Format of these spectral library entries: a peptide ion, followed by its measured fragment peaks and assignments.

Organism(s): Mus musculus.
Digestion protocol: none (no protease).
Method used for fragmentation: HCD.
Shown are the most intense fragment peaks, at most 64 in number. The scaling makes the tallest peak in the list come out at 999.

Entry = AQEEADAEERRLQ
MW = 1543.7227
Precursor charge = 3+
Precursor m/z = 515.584
101.071/17 "imm Q", 102.055/43 "imm E", 123.081/15, 129.066/17 "y1-18"
129.102/28, 130.050/22 "y1-17", 138.055/15, 147.076/41 "y1"
155.082/36, 166.050/87, 172.108/31 "a2", 175.112/17
183.077/253 "b2-17", 183.102/16, 195.077/30, 197.129/17
199.144/64, 200.103/301 "b2", 201.087/15 "int EA", 213.087/35
231.098/25 "int EE-28", 239.128/15, 241.082/57 "int EE-18", 253.155/22
258.109/15 "int QE", 259.093/26 "int EE", 259.177/73, 269.150/147
271.165/118, 286.685/35 "y4^2", 312.119/20 "b3-17", 329.145/23 "b3"
351.206/88 "y5^2", 370.125/18, 376.133/15, 378.206/17
385.256/15, 387.217/17, 400.741/24, 415.728/15 "y6^2"
442.733/18 "y7-17^2", 451.246/270 "y7^2", 479.896/15, 485.899/153
493.281/15, 504.230/66, 508.760/95 "y8^2", 535.765/19 "y9-17^2"
543.744/20, 544.278/239 "y9^2", 550.794/20, 572.363/22 "y4"
599.794/59 "y10-18^2", 608.307/81, 608.799/285 "y10^2", 655.310/18
664.316/119 "y11-18^2", 673.321/999 "y11^2", 684.379/18 "y5-17", 719.831/17
720.329/22, 728.837/330 "y12-17^2", 737.350/23 "y12^2", 813.422/18 "y6-17"
END
Conf.: 0.99